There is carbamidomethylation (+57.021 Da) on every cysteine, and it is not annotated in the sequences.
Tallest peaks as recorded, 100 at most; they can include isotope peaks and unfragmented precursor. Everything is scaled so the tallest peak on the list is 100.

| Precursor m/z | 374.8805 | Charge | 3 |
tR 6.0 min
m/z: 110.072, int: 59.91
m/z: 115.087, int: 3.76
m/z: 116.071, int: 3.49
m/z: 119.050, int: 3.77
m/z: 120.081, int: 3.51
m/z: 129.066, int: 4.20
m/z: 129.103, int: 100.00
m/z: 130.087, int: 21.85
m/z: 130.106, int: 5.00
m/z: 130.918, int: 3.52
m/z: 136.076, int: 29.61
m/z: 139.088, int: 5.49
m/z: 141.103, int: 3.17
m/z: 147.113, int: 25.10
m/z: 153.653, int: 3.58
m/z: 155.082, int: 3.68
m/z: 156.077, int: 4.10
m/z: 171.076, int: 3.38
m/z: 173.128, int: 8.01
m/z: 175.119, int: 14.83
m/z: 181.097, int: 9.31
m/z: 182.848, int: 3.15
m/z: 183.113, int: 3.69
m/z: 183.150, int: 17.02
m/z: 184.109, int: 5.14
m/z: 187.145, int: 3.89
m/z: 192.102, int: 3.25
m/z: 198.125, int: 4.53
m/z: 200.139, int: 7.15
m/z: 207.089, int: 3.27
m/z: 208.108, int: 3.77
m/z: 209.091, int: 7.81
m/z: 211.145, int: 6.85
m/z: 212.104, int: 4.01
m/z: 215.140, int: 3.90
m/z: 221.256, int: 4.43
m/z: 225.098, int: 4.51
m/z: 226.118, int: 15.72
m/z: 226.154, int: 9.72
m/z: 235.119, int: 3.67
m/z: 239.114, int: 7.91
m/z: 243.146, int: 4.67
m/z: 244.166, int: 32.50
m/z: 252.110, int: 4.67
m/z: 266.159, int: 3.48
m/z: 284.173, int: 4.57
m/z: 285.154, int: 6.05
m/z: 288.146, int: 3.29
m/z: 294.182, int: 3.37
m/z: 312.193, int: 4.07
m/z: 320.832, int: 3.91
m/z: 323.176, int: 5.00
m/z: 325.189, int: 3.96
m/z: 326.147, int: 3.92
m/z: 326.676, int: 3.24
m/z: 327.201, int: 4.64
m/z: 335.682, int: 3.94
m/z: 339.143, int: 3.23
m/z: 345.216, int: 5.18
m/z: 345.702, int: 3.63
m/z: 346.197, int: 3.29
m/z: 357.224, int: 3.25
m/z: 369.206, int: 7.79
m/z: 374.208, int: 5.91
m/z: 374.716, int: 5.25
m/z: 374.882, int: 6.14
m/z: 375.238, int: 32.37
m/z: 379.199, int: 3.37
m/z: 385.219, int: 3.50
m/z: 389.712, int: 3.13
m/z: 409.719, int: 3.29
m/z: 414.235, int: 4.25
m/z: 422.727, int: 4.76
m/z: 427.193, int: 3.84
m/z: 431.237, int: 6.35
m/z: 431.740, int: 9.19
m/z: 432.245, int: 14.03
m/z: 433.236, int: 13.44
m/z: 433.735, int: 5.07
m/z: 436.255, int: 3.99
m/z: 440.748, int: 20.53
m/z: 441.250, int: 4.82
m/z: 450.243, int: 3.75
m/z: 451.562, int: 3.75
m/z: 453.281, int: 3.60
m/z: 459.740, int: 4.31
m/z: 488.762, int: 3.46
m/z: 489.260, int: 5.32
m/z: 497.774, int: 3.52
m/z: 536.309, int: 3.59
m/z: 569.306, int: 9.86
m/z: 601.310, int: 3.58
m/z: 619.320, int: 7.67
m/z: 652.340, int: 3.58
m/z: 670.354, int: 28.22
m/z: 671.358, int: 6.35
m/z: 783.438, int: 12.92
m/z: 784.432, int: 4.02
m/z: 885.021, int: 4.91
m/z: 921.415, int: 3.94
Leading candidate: KNPLTHSTPK (confident)
Modifications: none
Monoisotopic mass: 1121.6193 Da
Error: +0.3 ppm
Intensity explained: 65%
Bond coverage: 9 of 9
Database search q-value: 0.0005
Source protein: Large ribosomal subunit protein eL8B (RPL8B, P29453)
Location: 23-32
Protein's organism: Saccharomyces cerevisiae
Measured neutral mass: 1121.620 Da
Ions assigned:
imm H	110.07
y1-H2O	129.10
y1-NH3	130.09
y1-H2O isotope	130.11
y1	147.11
int(PL-CO)	183.15
int(NP-CO)	184.11
int(LT-CO)	187.15
int(HS-H2O)	207.09
int(PL)	211.15
int(NP)	212.10
int(LT)	215.14
int(HS)	225.10
b2-NH3	226.12
y2-H2O	226.15
int(TH)	239.11
b2	243.15
y2	244.17
y5^2	285.15
int(PLT-H2O)	294.18
int(PLT)	312.19
b3-NH3	323.18
int(NPL)	325.19
int(THS)	326.15
y6-H2O^2	326.68
y3-H2O	327.20
y6^2	335.68
y3	345.22
b6^2	346.20
precursor-NH3^3	369.21
precursor^3	374.88
b7^2	389.71
y4-H2O	414.24
int(THST)	427.19
b8-H2O^2	431.24
y8-H2O^2	431.74
y4	432.25
b4-NH3	436.26
y8^2	440.75
y8^2 isotope	441.25
b4	453.28
b9^2	488.76
y9-NH3^2	489.26
y9^2	497.77
b5-H2O	536.31
y5	569.31
y6-H2O	652.34
y6	670.35
y6 isotope	671.36
y7	783.44

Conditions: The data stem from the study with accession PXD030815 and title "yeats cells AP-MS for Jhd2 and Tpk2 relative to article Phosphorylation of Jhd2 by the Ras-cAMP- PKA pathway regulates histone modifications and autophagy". The sample was sourced from Saccharomyces cerevisiae. Sample details: material: affinity-purified protein complexes from cell lysate; medium: YPD rich medium; time: grown to OD600 1.0; extract: anti-FLAG or IgG bead affinity purification, on-bead trypsin digest. Enzyme used for proteolysis: trypsin. Peptides were fragmented with HCD and the spectra were recorded on Q Exactive HF.